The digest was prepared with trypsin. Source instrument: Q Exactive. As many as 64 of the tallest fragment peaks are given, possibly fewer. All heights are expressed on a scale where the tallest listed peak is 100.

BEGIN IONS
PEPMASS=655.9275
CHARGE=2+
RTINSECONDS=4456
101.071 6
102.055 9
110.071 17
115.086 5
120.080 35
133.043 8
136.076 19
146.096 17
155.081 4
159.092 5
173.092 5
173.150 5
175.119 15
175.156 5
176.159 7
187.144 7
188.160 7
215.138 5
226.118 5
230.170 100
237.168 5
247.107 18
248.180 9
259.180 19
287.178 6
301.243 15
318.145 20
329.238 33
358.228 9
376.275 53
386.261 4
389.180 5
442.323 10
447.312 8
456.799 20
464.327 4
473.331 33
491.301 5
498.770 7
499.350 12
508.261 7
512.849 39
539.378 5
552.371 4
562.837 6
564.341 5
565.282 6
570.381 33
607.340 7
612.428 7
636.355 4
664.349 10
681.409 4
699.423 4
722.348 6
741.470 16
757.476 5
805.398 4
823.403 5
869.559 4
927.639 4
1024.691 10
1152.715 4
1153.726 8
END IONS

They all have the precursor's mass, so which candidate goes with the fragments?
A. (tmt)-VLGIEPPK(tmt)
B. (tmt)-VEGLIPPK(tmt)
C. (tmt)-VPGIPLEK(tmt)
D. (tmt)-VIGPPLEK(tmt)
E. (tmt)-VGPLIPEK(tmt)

Select A ((tmt)-VLGIEPPK(tmt)). Series b and y, matched ions: 8 for A, 5 for B, 3 for C, 5 for D and 4 for E.

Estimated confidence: almost certain
Peaks accounted for:
intact tag: 230.17
y1: 376.28
y2: 473.33
b1: 329.24
y3: 570.38
b5: 741.47
a1: 301.24
b2: 442.32
imm. E: 102.06
b4: 612.43
y3-H2O: 552.37
y4: 699.42
y4-H2O: 681.41